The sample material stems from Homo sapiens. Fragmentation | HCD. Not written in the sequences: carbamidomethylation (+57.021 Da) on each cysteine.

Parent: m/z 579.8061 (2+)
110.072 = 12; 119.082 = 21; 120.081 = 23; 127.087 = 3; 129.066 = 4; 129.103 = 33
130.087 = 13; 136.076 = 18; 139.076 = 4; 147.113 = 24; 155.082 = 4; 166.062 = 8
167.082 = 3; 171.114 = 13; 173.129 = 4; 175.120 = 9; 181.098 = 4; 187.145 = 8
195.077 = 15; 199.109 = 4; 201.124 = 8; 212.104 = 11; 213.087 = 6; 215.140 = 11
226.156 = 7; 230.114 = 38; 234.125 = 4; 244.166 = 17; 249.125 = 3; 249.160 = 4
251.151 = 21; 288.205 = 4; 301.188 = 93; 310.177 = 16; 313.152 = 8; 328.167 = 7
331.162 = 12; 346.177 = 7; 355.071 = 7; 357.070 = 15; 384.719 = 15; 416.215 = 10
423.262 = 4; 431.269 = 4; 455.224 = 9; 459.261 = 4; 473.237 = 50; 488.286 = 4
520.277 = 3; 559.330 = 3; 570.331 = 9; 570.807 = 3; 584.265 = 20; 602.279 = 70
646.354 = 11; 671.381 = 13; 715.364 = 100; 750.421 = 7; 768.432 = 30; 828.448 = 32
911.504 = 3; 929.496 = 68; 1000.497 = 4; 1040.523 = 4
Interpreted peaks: 127.087 (internal GP-CO), 129.103 (y1-H2O), 130.087 (y1-NH3), 147.113 (y1), 155.082 (internal GP), 187.145 (internal TL-CO), 212.104 (b2-H2O), 213.087 (b2-NH3), 215.140 (internal TL), 226.156 (y2-H2O), 230.114 (b2), 244.166 (y2), 301.188 (y3), 313.152 (b3-H2O), 331.162 (b3), 416.215 (y4), 455.224 (y5-H2O), 473.237 (y5), 520.277 (y10-H2O^2+), 584.265 (y6-H2O), 602.279 (y6), 715.364 (y7), 828.448 (y8), 929.496 (y9), 1040.523 (y10-NH3)
Top hit: TQTLLEGDGPK (99%)
Modifications: none; Precursor mass error: +4.2 ppm; Precursor neutral mass: 1157.598 Da